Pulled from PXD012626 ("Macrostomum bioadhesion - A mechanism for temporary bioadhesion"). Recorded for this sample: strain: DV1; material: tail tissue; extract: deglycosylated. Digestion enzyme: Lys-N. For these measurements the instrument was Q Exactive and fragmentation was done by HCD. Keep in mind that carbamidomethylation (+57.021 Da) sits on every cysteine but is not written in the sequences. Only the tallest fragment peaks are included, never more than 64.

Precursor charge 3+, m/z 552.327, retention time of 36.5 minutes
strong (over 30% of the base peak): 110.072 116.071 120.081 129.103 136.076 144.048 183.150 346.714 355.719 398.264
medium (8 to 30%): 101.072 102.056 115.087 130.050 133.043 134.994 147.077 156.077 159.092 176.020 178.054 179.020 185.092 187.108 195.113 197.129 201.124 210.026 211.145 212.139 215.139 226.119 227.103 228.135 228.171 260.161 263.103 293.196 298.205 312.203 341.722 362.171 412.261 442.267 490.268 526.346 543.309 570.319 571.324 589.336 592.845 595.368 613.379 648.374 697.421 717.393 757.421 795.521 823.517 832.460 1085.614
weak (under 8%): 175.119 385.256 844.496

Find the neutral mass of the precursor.
1653.959 Da = 3 × (m/z − 1.00728).

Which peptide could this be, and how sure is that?
KRQLSPIFDVKVQP
Probability correct: 0.99
Could also be: nothing close

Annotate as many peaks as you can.
101.072  imm. Q
116.071  y1
120.081  imm. F
226.119  y2-H2O
227.103  y2-NH3
346.714  b6-H2O 2+
355.719  b6 2+
362.171  int FDV
412.261  b7 2+
442.267  int DVKV
490.268  int FDVK
526.346  b4
543.309  b9 2+
592.845  b10 2+
595.368  b5-H2O
613.379  b5
648.374  b11-NH3 2+
697.421  b12-H2O 2+
795.521  a7
823.517  b7
832.460  y7
1085.614  b9